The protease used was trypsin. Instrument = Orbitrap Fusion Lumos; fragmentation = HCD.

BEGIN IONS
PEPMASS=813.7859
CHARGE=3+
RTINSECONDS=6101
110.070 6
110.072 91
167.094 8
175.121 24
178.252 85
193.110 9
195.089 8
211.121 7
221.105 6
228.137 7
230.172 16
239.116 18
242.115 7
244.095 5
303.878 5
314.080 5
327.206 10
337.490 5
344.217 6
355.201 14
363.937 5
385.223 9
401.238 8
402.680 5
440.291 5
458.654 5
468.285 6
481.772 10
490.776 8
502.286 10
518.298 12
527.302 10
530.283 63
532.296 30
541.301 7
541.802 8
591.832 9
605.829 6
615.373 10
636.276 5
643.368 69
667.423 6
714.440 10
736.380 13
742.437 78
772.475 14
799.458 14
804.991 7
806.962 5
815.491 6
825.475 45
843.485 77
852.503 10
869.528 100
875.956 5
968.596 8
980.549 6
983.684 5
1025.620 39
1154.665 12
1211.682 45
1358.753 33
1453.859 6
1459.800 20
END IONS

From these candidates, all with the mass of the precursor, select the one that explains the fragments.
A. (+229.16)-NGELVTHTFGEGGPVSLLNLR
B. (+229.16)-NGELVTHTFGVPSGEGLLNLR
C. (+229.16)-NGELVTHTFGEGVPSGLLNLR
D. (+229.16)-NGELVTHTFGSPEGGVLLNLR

The answer is C, (+229.16)-NGELVTHTFGEGVPSGLLNLR. Series b and y, matched ions: 17 for A, 14 for B, 19 for C and 14 for D.

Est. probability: 99%
Annotated peaks:
y1 175.121
y7 772.475
y8 869.528
y9 968.596
y10 1025.620
y11 1154.665
y12 1211.682
y13 1358.753
y14 1459.800
b1 344.217
b2 401.238
b3 530.283
b4 643.368
b5 742.437
b6 843.485
b7 980.549
b7²⁺ 490.776
b8²⁺ 541.301
b12²⁺ 736.380
y3-NH3 385.223
y8-NH3 852.503
b6-H2O 825.475
b7-H2O²⁺ 481.772
b8-H2O²⁺ 532.296
b9-H2O²⁺ 605.829
a3 502.286
a4 615.373
a5 714.440
a6 815.491
TH-CO internal 211.121
TH-H2O internal 221.105
LN internal 228.137
TH internal 239.116
PSG internal 242.115
GEG internal 244.095
PSGL internal 355.201
PSGLL internal 468.285
imm(H) 110.072
whole tag 230.172
b8²⁺ M+1 541.802